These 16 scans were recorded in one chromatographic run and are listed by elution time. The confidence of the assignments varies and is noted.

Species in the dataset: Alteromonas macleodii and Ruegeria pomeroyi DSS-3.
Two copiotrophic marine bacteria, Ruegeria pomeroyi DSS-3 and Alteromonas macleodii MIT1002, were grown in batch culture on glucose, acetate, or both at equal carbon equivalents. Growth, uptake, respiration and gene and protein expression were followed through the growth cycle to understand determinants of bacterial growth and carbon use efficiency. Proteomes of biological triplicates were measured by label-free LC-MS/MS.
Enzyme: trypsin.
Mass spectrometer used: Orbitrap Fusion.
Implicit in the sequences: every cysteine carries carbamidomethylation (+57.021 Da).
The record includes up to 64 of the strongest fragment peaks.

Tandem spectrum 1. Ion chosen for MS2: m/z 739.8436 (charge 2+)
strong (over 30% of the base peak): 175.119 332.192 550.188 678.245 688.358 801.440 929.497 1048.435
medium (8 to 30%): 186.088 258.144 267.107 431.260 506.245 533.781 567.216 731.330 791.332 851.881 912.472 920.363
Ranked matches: {"AN(-nh3)DEHQIEQVGQK": "low"}
Identified fragments:
186.088,internal GQ
258.144,y2-17
267.107,internal EH
332.192,y3
431.260,y4
533.781,y9^2+
550.188,b5
678.245,b6
688.358,y6
731.330,precursor-17^2+
791.332,b7
801.440,y7
912.472,y8-17
920.363,b8
929.497,y8
1048.435,b9

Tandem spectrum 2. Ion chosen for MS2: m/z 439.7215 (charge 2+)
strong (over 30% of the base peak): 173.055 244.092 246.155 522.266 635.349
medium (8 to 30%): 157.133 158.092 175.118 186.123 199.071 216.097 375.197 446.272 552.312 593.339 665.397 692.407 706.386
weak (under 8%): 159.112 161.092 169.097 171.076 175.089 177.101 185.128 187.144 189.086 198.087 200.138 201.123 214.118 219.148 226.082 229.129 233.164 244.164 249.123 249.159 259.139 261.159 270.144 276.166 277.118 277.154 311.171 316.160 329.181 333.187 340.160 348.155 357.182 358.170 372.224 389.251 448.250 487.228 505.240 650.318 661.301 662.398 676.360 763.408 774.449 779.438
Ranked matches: {"N(deam)GAIFEAR": "high"}
Source protein: Protein HflC (hflC, Q5LTT2)
Identified fragments:
157.133,internal AI-28
158.092,y1-17
173.055,b2
175.118,y1
185.128,internal AI
216.097,a3
226.082,b3-18
229.129,y2-17
233.164,internal IF-28
244.092,b3
246.155,y2
249.123,internal FE-28
261.159,internal IF
277.118,internal FE
348.155,internal FEA
358.170,y3-17
375.197,y3
505.240,y4-17
522.266,y4
635.349,y5
706.386,y6
763.408,y7

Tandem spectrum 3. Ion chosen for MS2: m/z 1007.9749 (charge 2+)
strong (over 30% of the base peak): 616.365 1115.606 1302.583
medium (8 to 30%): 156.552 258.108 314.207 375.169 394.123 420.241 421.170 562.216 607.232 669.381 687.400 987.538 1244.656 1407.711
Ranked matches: {"ADYDAAYEGATGAAAPVTATK via the M+1 peak": "fairly high"}
Source protein: Sterol desaturase family protein (SPO3848, Q5LLS3)
Identified fragments:
258.108,internal DAA
394.123,internal DYD
420.241,y4
421.170,internal YDAA
607.232,b6
616.365,y6
669.381,y7-18
687.400,y7
987.538,y11
1115.606,y13
1244.656,y14
1407.711,y15

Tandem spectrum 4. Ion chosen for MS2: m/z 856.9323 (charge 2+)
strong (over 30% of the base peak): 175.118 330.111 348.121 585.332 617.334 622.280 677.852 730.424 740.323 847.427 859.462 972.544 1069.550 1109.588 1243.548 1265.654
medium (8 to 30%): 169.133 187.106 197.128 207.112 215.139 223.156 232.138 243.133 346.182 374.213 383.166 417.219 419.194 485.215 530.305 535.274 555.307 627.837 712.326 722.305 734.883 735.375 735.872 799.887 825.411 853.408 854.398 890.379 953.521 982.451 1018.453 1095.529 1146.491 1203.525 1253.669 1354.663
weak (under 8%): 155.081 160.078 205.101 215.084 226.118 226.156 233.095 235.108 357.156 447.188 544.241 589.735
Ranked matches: {"IEDTGSHIEISLANGR via the M+1 peak": "high"}
Source protein: Soluble pyridine nucleotide transhydrogenase (sthA, Q5LLU3)
Identified fragments:
175.118,y1
215.139,a2
232.138,y2
243.133,b2
346.182,y3
383.166,internal TGSH
417.219,y4
530.305,y5
555.307,y10^2+
617.334,y6
677.852,y13^2+
712.326,a7
722.305,b7-18
730.424,y7
735.375,y14^2+
735.872,y14^2+ iso1
740.323,b7
799.887,y15^2+
825.411,a8
847.427,precursor-18^2+
853.408,b8
859.462,y8
972.544,y9
982.451,b9
1095.529,b10
1109.588,y10
1253.669,y12

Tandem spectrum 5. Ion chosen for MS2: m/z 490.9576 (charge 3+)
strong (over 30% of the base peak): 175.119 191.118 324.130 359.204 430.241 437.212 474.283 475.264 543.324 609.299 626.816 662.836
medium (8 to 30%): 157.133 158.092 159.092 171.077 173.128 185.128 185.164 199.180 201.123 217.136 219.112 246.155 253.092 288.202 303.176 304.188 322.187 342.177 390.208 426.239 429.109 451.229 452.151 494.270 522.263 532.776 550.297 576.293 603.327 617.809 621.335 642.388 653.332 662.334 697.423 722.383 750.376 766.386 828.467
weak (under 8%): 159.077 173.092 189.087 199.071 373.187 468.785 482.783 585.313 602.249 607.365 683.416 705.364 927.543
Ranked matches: {"KVLVGEAMVLAPSR via the M+1 peak": "fairly high"}
Source protein: MaoC domain protein (SPO3152, Q5LNQ1)
Identified fragments:
158.092,y1-17
175.119,y1
342.177,y3-17
359.204,y3
430.241,y4
543.324,y5
642.388,y6
697.423,b7
828.467,b8
927.543,b9

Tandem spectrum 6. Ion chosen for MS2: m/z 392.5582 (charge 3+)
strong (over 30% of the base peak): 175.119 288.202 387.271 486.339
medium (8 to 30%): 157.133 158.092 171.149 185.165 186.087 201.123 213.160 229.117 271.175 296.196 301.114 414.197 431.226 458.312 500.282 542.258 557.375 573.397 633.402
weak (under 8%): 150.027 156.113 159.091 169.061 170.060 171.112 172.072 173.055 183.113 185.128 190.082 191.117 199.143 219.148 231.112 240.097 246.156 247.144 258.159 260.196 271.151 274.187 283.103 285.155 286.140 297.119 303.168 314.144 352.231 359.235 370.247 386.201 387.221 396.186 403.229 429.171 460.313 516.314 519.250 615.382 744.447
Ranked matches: {"LDGQQFVVIR via the M+1 peak": "high"}
Source protein: Large ribosomal subunit protein bL9 (rplI, Q5LR48)
Identified fragments:
158.092,y1-17
171.149,internal VV-28
173.055,internal DG
175.119,y1
185.165,internal VI-28
186.087,internal GQ
199.143,internal VV
201.123,a2
213.160,internal VI
219.148,internal FV-28
229.117,b2
247.144,internal FV
271.175,y2-17
286.140,b3
288.202,y2
301.114,internal DGQ
314.144,internal GQQ
370.247,y3-17
386.201,a4
387.271,y3
396.186,b4-18
414.197,b4
429.171,internal DGQQ
486.339,y4
542.258,b5
633.402,y5

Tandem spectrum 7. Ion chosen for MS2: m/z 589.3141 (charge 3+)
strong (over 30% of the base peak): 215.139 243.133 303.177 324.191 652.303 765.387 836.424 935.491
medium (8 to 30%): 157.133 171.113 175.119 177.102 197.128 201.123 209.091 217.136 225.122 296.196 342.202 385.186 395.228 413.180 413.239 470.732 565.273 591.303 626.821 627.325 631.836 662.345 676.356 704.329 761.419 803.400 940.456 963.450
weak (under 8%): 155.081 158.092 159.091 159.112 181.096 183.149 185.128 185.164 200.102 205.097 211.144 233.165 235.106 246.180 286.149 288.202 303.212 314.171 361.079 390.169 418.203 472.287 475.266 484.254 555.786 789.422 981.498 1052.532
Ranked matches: {"M(ox)EIIPLAGYTEVEKR via the M+1 peak": "low"}
Identified fragments:
158.092,y1-17
175.119,y1
303.212,y2
390.169,b3
631.836,y11^2+
761.419,y6
981.498,y8
1052.532,y9

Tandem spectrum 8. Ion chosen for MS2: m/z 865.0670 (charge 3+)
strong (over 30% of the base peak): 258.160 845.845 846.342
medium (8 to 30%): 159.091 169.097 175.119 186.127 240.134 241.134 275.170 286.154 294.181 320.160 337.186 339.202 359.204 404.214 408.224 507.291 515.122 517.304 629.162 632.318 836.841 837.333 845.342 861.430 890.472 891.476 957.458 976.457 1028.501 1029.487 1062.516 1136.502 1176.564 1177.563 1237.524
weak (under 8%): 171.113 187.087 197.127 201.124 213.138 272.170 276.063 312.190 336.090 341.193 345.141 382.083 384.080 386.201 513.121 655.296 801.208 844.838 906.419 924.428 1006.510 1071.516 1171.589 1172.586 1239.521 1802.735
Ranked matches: {"WVPAPAAVNSDTFTCDTQDIEGAK": "fairly high"}
Source protein: Peptide/opine/nickel uptake family ABC transporter, periplasmic substrate-binding protein (SPO2814, Q5LPN4); Termini: one end was not made by the enzyme
Identified fragments:
159.091,imm. W
201.124,y2-17
240.134,internal APA
258.160,a2
275.170,y3
286.154,b2
337.186,internal PAPA
339.202,internal PAAV
345.141,internal DTQ
386.201,y4-18
404.214,y4
408.224,internal PAPAA
507.291,internal PAPAAV
517.304,y5
632.318,y6
861.430,y8
976.457,y9
1136.502,y10
1237.524,y11

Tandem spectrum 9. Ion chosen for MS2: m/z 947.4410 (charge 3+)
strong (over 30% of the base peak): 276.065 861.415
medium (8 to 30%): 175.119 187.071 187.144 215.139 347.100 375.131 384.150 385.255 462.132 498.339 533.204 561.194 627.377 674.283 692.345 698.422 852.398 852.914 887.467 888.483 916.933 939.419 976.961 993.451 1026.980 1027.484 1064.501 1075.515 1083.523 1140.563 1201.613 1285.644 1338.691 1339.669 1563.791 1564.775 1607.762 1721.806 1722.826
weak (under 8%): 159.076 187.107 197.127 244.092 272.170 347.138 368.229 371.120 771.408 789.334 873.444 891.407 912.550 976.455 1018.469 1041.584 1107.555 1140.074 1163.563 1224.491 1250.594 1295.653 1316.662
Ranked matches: {"GECDVILTTEPGGGDHCETIAELPLR via the M+1 peak": "high"}
Source protein: Transcriptional regulator, LysR family (SPO2961, Q5LP87)
Identified fragments:
159.076,a2
175.119,y1
187.071,b2
187.144,internal LT-28
197.127,internal LT-18
215.139,internal LT
276.065,internal CD
347.100,b3
368.229,y3-17
375.131,internal CDV
384.150,internal PGGGD
385.255,y3
462.132,b4
498.339,y4
533.204,a5
561.194,b5
627.377,y5
674.283,b6
698.422,y6
852.398,y16-18^2+
852.914,y16-17^2+
861.415,y16^2+
912.550,y8
916.933,y17-18^2+
976.455,y18^2+
976.961,y18^2+ iso1
1018.469,y19-17^2+
1026.980,y19^2+
1027.484,y19^2+ iso1
1041.584,y9
1083.523,y20^2+
1140.074,y21^2+
1201.613,y10
1338.691,y11
1607.762,y15-17
1721.806,y16

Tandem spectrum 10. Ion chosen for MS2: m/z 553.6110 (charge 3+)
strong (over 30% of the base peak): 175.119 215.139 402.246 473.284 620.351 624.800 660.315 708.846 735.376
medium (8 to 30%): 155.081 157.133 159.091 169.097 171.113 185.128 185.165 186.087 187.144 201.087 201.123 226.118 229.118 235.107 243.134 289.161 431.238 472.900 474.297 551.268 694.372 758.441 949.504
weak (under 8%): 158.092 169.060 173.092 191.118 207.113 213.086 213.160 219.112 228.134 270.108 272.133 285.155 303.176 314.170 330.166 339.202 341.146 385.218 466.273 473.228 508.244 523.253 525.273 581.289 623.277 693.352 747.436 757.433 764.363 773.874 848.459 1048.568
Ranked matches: {"IEPAFSVSEFVQGAR + a sodium ion in place of a proton (+21.982 Da) (site open)": "fairly high"}
Source protein: Transporter, Tim44 family (SPO3886, Q5LLN6)
Identified fragments:
158.092,y1-17
175.119,y1
215.139,a2
243.134,b2
285.155,internal VQG
303.176,y3
431.238,y4
472.900,y13^3+
551.268,y10^2+
624.800,y11^2+
660.315,y12^2+
708.846,y13^2+
764.363,y14-18^2+

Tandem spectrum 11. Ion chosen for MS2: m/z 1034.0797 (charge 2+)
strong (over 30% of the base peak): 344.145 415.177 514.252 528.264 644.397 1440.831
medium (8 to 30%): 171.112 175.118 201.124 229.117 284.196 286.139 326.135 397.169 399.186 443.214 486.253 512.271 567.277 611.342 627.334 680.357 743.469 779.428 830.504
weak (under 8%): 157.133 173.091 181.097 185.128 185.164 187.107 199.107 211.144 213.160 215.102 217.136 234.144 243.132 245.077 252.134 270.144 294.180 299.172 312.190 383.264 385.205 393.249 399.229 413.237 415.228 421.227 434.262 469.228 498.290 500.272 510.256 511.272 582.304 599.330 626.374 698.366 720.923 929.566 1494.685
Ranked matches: {"VEDVAIPTAEIVSVPLSISK": "medium", "VEDVAIPTAEIVSVPLTVSK": "very low"}
Different peptides fit this precursor.
Identified fragments for the leading candidate:
157.133,internal AI-28
171.112,internal VA
173.091,internal TA
181.097,internal PT-18
185.128,internal AI
185.164,internal IV-28
187.107,internal VS
199.107,internal PT
201.124,a2
211.144,internal IP
213.160,internal IV
215.102,internal DV
229.117,b2
234.144,y2
243.132,internal EI
245.077,internal ED
252.134,internal PTA-18
270.144,internal PTA
284.196,internal VAI
286.139,internal DVA
294.180,internal IPT-18
312.190,internal IPT
326.135,b3-18
344.145,b3
399.186,internal PTAE
413.237,internal AEIV
434.262,y4
443.214,b4
486.253,a5
498.290,internal PLSIS
512.271,internal PTAEI
514.252,b5
611.342,internal PTAEIV
627.334,b6
644.397,y6
720.923,y14^2+
743.469,y7
830.504,y8
929.566,y9
1440.831,y14

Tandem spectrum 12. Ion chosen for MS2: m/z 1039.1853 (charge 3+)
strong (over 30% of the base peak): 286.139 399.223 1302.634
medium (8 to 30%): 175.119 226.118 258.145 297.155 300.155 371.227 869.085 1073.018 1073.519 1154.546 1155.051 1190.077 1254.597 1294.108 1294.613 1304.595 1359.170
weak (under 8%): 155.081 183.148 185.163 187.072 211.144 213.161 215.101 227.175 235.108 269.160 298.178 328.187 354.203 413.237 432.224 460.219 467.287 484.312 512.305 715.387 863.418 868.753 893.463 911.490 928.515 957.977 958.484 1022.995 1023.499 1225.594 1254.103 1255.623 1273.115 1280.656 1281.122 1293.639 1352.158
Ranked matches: {"ADVILPGAAYTEENGLFVN(-nh3)TEGRPQLAMR": "very low", "ADVILPGAAYTEEN(-nh3)GLFVNTEGRPQLAMR": "very low"}
Too few site-determining ions to place the modification firmly.
Identified fragments for the leading candidate:
155.081,internal PG
175.119,y1
183.148,internal LP-28
185.163,internal VI-28
187.072,b2
211.144,internal LP
213.161,internal VI
215.101,internal DV
226.118,internal PQ
227.175,internal IL
235.108,internal AY
258.145,a3
286.139,b3
297.155,internal PGAA
328.187,internal DVI
371.227,a4
399.223,b4
432.224,internal NGLF
460.219,internal PGAAY
484.312,a5
512.305,b5
715.387,y6
893.463,y16^2+
911.490,y8-17
928.515,y8
957.977,y17^2+
958.484,y17^2+ iso1
1073.018,y19^2+
1154.546,y20^2+
1155.051,y20^2+ iso1
1190.077,y21^2+
1225.594,y22^2+
1254.103,y23^2+
1254.597,y23^2+ iso1
1255.623,y11
1293.639,y24-18^2+
1294.108,y24-17^2+
1294.613,y24-17^2+ iso1
1302.634,y24^2+
1359.170,y25^2+

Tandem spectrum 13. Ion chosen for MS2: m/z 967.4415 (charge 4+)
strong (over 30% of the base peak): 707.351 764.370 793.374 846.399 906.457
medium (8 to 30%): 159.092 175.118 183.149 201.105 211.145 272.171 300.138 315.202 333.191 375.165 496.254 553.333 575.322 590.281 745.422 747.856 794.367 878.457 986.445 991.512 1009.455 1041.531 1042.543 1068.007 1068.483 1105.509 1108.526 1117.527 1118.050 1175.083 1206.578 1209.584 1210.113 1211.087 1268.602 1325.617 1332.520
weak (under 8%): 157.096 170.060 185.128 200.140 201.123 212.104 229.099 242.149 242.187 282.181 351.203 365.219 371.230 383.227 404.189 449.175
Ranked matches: {"IKEDGSYIPMAMGTNDQWEAATMGYNNIGPNYWK via the M+1 peak": "fairly high"}
Source protein: Probable sugar-binding periplasmic protein (SPO1839, Q5LSC9)
Identified fragments:
159.092,imm. W
183.149,internal IP-28
201.105,internal PM-28
211.145,internal IP
212.104,internal PN
229.099,internal PM
242.187,b2
300.138,internal PMA
333.191,y2
371.230,b3
375.165,internal PNY
449.175,internal GYNN
496.254,y3
707.351,y5
747.856,b14^2+
764.370,y6
793.374,b7
878.457,a8
906.457,b8
991.512,y8
1117.527,b10-17
1268.602,y10
1325.617,y11

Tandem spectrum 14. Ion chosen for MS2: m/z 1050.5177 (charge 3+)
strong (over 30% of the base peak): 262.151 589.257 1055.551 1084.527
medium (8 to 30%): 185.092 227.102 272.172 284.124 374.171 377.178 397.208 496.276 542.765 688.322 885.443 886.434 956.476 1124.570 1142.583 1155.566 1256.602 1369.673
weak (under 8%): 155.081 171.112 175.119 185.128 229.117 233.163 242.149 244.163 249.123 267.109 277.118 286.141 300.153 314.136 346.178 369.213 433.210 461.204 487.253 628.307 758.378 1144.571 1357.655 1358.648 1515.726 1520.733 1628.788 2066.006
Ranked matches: {"HEFTISGLAVSPEFIYTTAPGELVPDDSR via the M+1 peak": "high"}
Source protein: ABC transporter, permease protein (SPO1496, Q5LTB8)
Identified fragments:
155.081,internal PG
171.112,internal GL
175.119,y1
185.092,internal SP
185.128,internal LA
227.102,internal PE
242.149,internal GLA
249.123,internal FT
262.151,y2
267.109,b2
277.118,internal EF
284.124,internal PGE
300.153,internal GEL
314.136,internal SPE
374.171,internal PEF
377.178,y3
397.208,internal PGEL
461.204,internal SPEF
487.253,internal PEFI
496.276,internal PGELV
542.765,y10^2+
589.257,y5
628.307,b5
688.322,y6
758.378,b14^2+
885.443,b8
956.476,b9
1055.551,b10
1084.527,y10
1124.570,b11-18
1142.583,b11
1155.566,y11
1256.602,y12
1357.655,y13
1358.648,y13 iso1
1520.733,y14

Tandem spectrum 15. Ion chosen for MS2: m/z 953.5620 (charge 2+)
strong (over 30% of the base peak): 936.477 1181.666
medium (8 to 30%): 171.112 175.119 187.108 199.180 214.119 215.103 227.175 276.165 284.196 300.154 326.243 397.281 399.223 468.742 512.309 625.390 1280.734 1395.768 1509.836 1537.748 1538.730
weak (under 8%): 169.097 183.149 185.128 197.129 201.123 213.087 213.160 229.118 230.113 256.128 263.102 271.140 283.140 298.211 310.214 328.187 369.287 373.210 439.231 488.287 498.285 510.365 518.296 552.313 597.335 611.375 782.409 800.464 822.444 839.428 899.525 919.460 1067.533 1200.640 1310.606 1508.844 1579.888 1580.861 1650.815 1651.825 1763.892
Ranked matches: {"LIVALDVPNAVAGLALAER via the M+1 peak": "high"}
Source protein: Orotidine 5'-phosphate decarboxylase (pyrF, Q5LND3)
Identified fragments:
171.112,internal VA
175.119,y1
185.128,internal AL
187.108,internal DV-28
197.129,internal VP
199.180,a2
201.123,internal LD-28
213.160,internal IV
215.103,internal DV
227.175,b2
229.118,internal LD
283.140,internal PNA
284.196,internal IVA
298.211,internal LAL
300.154,internal ALD
326.243,b3
328.187,internal LDV
369.287,a4
397.281,b4
399.223,internal VALD
488.287,y4
510.365,b5
625.390,b6
800.464,y8
899.525,y9
1181.666,y12
1280.734,y13
1395.768,y14
1508.844,y15
1509.836,y15 iso1
1579.888,y16

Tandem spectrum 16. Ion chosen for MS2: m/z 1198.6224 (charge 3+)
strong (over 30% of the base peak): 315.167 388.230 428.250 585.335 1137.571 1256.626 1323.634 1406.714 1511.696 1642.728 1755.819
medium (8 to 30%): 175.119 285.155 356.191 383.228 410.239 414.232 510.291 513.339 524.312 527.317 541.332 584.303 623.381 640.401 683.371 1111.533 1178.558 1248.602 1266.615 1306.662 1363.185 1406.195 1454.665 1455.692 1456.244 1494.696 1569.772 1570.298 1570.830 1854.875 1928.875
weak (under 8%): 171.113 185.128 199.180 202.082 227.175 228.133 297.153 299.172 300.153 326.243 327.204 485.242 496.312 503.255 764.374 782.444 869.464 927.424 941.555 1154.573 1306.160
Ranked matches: {"GVQAVEVVSIVPPERPETVLLSDFAEMDPEAIR via the M+1 peak": "fairly high"}
Source protein: Cold shock DNA-binding domain protein (SPO2140, Q5LRI8)
Identified fragments:
175.119,y1
285.155,b3
356.191,b4
584.303,b6
585.335,y5
683.371,b7
782.444,b8
869.464,b9
1178.558,y10
1256.626,y22^2+
1306.160,y23^2+
1306.662,y23^2+ iso1
1406.195,y25^2+